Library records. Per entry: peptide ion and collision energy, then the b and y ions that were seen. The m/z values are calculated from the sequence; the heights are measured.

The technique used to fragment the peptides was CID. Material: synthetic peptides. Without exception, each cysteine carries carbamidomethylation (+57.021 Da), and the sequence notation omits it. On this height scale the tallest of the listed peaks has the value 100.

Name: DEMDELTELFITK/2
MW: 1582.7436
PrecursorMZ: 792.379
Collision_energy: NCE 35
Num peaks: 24
245.077 12 b2+
248.160 12 y2+
361.245 33 y3+
376.117 10 b3+
491.144 10 b4+
508.313 89 y4+
547.311 2 y9++
604.824 2 y10++
620.187 21 b5+
621.397 44 y5+
670.344 26 y11++
733.271 39 b6+
750.440 48 y6+
834.319 19 b7+
851.487 100 y7+
963.361 21 b8+
964.571 64 y8+
1076.445 62 b9+
1093.614 29 y9+
1208.641 39 y10+
1223.514 41 b10+
1336.598 32 b11+
1339.681 19 y11+
1437.645 12 b12+

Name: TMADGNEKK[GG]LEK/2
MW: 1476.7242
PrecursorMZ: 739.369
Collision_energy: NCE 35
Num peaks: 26
233.095 5 b2+
304.133 3 b3+
389.239 15 y3+
419.159 14 b4+
476.181 2 b5+
501.783 4 y7++
530.293 87 y8++
545.253 9 b9++
587.807 38 y9++
590.224 2 b6+
601.795 5 b10++
623.325 100 y10++
631.377 42 y4+
666.317 24 b11++
688.846 35 y11++
719.266 13 b7+
759.472 27 y5+
847.361 6 b8+
888.515 13 y6+
1002.558 2 y7+
1059.579 43 y8+
1089.499 15 b9+
1174.606 18 y9+
1202.583 6 b10+
1245.643 32 y10+
1331.626 18 b11+

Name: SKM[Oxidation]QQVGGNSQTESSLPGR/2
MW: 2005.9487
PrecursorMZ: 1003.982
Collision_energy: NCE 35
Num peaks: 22
329.193 42 y3+
442.277 8 y4+
529.309 8 y5+
616.341 38 y6+
619.287 4 b5+
718.355 12 b6+
745.384 12 y7+
846.432 21 y8+
946.441 8 b9+
974.490 8 y9+
1061.522 21 y10+
1161.532 8 b11+
1175.565 12 y11+
1232.587 25 y12+
1289.608 100 y13+
1388.676 38 y14+
1391.622 12 b13+
1478.654 4 b14+
1516.735 12 y15+
1565.686 4 b15+
1644.794 12 y16+
1678.770 42 b16+

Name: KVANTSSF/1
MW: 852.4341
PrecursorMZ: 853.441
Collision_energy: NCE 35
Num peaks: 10
299.208 10 b3+
340.150 4 y3+
413.251 11 b4+
441.198 17 y4+
514.298 39 b5+
555.241 24 y5+
601.330 65 b6+
626.278 42 y6+
688.362 100 b7+
725.346 24 y7+

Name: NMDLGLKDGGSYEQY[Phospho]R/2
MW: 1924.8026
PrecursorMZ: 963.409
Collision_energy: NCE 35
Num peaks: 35
361.118 7 b3+
418.149 5 y2+
474.202 3 b4+
501.240 2 b10++
531.223 9 b5+
546.207 6 y3+
626.287 3 b12++
641.759 10 y10++
644.307 16 b6+
675.250 5 y4+
698.301 7 y11++
726.811 13 y12++
754.838 4 b14++
772.402 4 b7+
783.353 83 y13++
838.313 11 y5+
840.867 42 y14++
887.429 46 b8+
906.387 22 y15++
925.345 14 y6+
944.451 13 b9+
982.367 8 y7+
1001.472 4 b10+
1039.388 100 y8+
1088.504 2 b11+
1154.415 61 y9+
1251.567 4 b12+
1282.510 34 y10+
1380.610 7 b13+
1395.594 5 y11+
1452.615 16 y12+
1508.669 3 b14+
1565.700 3 y13+
1680.727 1 y14+
1751.698 4 b15+

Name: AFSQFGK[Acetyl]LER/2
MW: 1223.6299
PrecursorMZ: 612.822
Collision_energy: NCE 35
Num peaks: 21
175.119 3 y1+
219.113 13 b2+
304.162 23 y2+
306.145 7 b3+
322.690 2 y5++
396.224 2 y6++
417.246 36 y3+
434.203 9 b4+
460.253 8 y7++
503.769 83 y8++
577.304 9 y9++
581.272 36 b5+
587.351 12 y4+
638.293 3 b6+
644.373 100 y5+
791.441 87 y6+
808.399 17 b7+
919.500 16 y7+
921.483 17 b8+
1006.532 45 y8+
1050.526 20 b9+

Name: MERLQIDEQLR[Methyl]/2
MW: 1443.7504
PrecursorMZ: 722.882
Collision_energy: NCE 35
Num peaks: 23
261.090 2 b2+
302.219 1 y2+
417.191 11 b3+
430.277 17 y3+
443.726 1 b7++
508.247 3 b8++
514.790 2 y8++
530.276 3 b4+
559.320 99 y4+
572.277 3 b9++
592.841 41 y9++
628.819 3 b10++
657.362 5 y10++
658.334 11 b5+
674.347 17 y5+
771.418 7 b6+
787.431 14 y6+
886.445 100 b7+
915.489 13 y7+
1015.488 19 b8+
1028.573 21 y8+
1143.546 11 b9+
1256.630 18 b10+

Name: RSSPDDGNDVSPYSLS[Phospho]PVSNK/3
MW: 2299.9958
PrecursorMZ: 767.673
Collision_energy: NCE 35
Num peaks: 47
244.140 2 b2+
261.156 3 y2+
272.130 2 b5++
331.172 3 b3+
348.188 12 y3+
356.157 2 y6++
358.154 1 b7++
412.699 2 y7++
415.175 1 b8++
428.225 2 b4+
456.215 4 y8++
472.689 12 b9++
522.223 19 b10++
537.747 16 y9++
543.252 7 b5+
544.309 21 y5+
565.739 41 b11++
586.273 100 y10++
614.265 13 b12++
629.789 67 y11++
658.279 8 b6+
679.324 12 y12++
695.797 13 b13++
711.307 40 y6+
715.301 10 b7+
736.837 11 y13++
739.313 24 b14++
793.859 1 y14++
795.855 18 b15++
822.369 4 y15++
824.391 10 y7+
829.344 5 b8+
879.883 4 y16++
911.423 21 y8+
927.881 4 b17++
937.396 4 y17++
944.370 22 b9+
977.415 11 b18++
985.923 2 y18++
1043.439 30 b10+
1072.955 1 y20++
1074.487 7 y9+
1077.952 8 b20++
1130.471 39 b11+
1171.539 28 y10+
1258.572 18 y11+
1390.587 2 b13+

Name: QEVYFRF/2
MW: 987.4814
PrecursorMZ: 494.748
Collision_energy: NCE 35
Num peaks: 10
166.086 29 y1+
258.108 10 b2+
322.187 81 y2+
357.177 10 b3+
366.197 19 y5++
412.208 57 b6++
469.256 100 y3+
632.319 71 y4+
731.388 24 y5+
823.410 14 b6+

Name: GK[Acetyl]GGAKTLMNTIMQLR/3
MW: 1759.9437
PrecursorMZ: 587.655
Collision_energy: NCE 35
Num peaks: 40
175.119 3 y1+
207.111 1 b5++
228.134 4 b2+
271.158 3 b6++
274.155 3 y4++
288.203 9 y2+
321.682 1 b7++
330.697 10 y5++
342.177 8 b4+
378.224 8 b8++
381.221 7 y6++
413.214 3 b5+
416.262 18 y3+
438.242 8 y7++
443.744 21 b9++
500.766 14 b10++
503.762 5 y8++
541.309 13 b6+
547.302 100 y4+
551.290 19 b11++
560.304 24 y9++
607.832 34 b12++
610.828 9 y10++
642.357 8 b7+
660.386 28 y5+
673.352 15 b13++
674.876 8 y11++
710.394 4 y12++
737.381 7 b14++
755.441 14 b8+
761.434 29 y6+
767.416 12 y14++
793.923 10 b15++
852.468 1 y15++
875.477 18 y7+
886.482 11 b9+
1000.524 7 b10+
1006.517 3 y8+
1101.572 3 b11+
1214.656 1 b12+

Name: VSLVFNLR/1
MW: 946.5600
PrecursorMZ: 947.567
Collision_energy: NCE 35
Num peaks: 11
288.203 16 y2+
300.192 30 b3+
399.260 30 b4+
402.246 46 y3+
546.329 27 b5+
549.314 40 y4+
648.383 56 y5+
660.372 51 b6+
761.467 52 y6+
773.456 100 b7+
848.499 17 y7+

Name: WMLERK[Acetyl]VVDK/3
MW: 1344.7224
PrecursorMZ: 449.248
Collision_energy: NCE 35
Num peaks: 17
131.574 1 y2++
147.113 3 y1+
262.140 3 y2+
318.127 8 b2+
361.208 20 y3+
393.745 3 y6++
431.211 4 b3+
443.734 41 b6++
458.267 9 y7++
460.277 6 y4+
493.268 3 b7++
514.809 100 y8++
542.802 2 b8++
580.329 36 y9++
600.316 5 b9++
630.382 3 y5+
716.355 7 b5+

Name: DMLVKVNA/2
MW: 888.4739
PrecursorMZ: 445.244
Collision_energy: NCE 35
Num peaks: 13
204.098 3 y2+
247.075 54 b2+
303.166 2 y3+
322.211 4 y6++
360.159 43 b3+
387.731 3 y7++
400.720 5 b7++
431.261 35 y4+
459.227 18 b4+
530.330 78 y5+
643.414 100 y6+
686.391 4 b6+
800.433 3 b7+

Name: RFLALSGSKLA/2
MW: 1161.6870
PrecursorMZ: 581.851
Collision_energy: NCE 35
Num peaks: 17
203.139 2 y2+
331.234 2 y3+
417.261 3 b3+
418.266 2 y4+
475.287 2 y5+
480.785 6 b9++
488.298 5 b4+
503.800 2 y10++
537.327 100 b10++
562.320 4 y6+
601.382 14 b5+
675.404 2 y7+
688.414 8 b6+
745.436 10 b7+
746.441 5 y8+
832.468 34 b8+
960.562 26 b9+